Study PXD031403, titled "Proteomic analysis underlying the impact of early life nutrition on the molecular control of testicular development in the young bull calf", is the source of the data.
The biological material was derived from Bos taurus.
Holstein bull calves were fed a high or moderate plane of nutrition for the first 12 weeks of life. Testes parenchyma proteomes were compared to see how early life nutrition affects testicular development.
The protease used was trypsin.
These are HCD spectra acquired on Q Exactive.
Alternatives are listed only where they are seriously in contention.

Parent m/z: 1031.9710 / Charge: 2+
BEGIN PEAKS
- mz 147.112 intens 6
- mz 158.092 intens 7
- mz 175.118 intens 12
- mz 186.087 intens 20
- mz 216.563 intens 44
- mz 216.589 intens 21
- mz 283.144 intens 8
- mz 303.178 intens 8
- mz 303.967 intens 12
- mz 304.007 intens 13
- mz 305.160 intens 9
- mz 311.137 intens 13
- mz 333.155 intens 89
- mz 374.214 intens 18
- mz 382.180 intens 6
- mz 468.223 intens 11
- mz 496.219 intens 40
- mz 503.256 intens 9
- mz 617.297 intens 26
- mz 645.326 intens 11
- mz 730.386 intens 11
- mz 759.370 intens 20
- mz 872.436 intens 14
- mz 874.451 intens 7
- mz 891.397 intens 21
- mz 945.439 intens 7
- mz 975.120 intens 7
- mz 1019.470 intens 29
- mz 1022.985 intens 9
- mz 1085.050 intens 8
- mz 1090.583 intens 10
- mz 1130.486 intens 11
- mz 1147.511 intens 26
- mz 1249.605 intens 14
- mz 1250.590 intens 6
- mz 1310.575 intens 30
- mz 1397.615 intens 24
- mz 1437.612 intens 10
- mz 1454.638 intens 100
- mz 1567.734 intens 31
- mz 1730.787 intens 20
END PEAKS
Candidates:
1. NAFYIGSYQQ[+0.9840]C[+57.0215]INEAQR - 75%
2. NAFYIGSYQQC[+57.0215]IN[+0.9840]EAQR - 20%
Taxon: Bos taurus
Annotation (top candidate):
  158.092 a2
  175.118 y1
  186.087 b2
  283.144 int(FY-CO)
  303.178 y2
  305.160 a3
  311.137 int(FY)
  333.155 b3
  374.214 y3
  468.223 a4
  496.219 b4
  503.256 y4
  617.297 y5
  730.386 y6
  1019.470 y8
  1130.486 y9-NH3
  1147.511 y9
  1310.575 y10
  1397.615 y11
  1437.612 y12-NH3
  1454.638 y12
  1567.734 y13
  1730.787 y14